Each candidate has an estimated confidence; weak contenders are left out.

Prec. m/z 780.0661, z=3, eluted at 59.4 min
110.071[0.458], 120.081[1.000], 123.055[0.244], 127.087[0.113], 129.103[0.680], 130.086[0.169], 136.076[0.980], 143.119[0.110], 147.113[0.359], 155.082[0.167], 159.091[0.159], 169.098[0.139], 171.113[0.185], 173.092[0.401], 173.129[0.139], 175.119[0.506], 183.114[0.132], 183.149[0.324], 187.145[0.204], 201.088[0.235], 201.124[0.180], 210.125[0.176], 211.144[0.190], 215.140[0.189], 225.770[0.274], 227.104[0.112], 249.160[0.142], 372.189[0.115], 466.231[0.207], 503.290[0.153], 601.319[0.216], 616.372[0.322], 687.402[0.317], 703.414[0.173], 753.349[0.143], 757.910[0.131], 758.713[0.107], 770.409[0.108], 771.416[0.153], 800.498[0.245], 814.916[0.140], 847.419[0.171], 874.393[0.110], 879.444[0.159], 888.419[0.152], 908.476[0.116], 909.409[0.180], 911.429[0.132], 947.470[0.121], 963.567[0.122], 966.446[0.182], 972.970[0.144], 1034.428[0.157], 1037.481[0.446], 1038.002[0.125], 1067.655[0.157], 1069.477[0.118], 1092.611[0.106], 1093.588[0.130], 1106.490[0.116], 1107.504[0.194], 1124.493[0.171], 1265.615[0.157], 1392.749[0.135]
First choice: FFVRDEDGASM(ox)GPLLALLQDK - 99%
Calculated mass: 2337.1675 Da | Neutral mass: 2337.176 Da
Peak assignments:
120.081  imm. F
129.103  y1-H2O
1037.481  b9
147.113  y1
616.372  y5
687.402  y6
800.498  y7
1107.504  b10-NH3
966.446  b8
909.409  b7
1124.493  b10
130.086  y1-NH3
1067.655  y10
503.290  y4
972.970  y18 2+
1106.490  b10-H2O
372.189  y3-H2O

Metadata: Protease for the digest: trypsin. Ions fragmented via HCD.